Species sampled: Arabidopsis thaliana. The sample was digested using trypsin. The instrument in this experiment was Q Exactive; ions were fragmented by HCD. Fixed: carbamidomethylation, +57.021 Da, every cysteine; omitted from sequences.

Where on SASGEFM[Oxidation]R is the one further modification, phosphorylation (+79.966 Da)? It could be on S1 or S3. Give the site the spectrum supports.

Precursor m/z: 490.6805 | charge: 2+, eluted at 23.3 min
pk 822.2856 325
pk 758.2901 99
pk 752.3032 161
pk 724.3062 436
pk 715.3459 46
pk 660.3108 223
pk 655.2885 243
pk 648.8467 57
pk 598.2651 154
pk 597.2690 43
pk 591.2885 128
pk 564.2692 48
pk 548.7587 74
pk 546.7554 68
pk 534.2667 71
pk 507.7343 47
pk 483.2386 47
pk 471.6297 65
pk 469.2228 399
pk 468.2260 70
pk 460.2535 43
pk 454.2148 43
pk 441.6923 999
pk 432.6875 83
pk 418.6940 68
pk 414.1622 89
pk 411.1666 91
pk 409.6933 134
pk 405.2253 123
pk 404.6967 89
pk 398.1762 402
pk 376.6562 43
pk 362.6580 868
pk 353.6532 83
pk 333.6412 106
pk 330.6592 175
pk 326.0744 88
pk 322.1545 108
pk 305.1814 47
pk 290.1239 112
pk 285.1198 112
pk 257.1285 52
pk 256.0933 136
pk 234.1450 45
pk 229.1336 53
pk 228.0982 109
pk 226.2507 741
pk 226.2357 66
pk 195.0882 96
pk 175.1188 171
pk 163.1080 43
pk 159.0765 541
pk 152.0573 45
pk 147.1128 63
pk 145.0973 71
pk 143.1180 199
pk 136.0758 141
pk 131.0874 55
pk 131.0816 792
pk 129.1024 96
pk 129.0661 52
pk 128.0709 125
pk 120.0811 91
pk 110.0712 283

It is S3, and not S1, that fits b2+ at 159.0765 and y6+ at 822.2856. The modification is placed on S3, which gives SAS[Phospho]GEFM[Oxidation]R.

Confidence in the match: 99%
Fragment ions: 120.0811 imm. F, 131.0816 a2+, 159.0765 b2+, 175.1188 y1+, 228.0982 b3-H3PO4+, 285.1198 b4-H3PO4+, 322.1545 y2+, 326.0744 b3+, 362.6580 y6-H3PO4++, 398.1762 y7-H3PO4++, 405.2253 y3-CH4SO+, 414.1622 b5-H3PO4+, 441.6923 parent-H3PO4++, 469.2228 y3+, 534.2667 y4-CH4SO+, 591.2885 y5-CH4SO+, 598.2651 y4+, 655.2885 y5+, 724.3062 y6-H3PO4+, 758.2901 y6-CH4SO+, 822.2856 y6+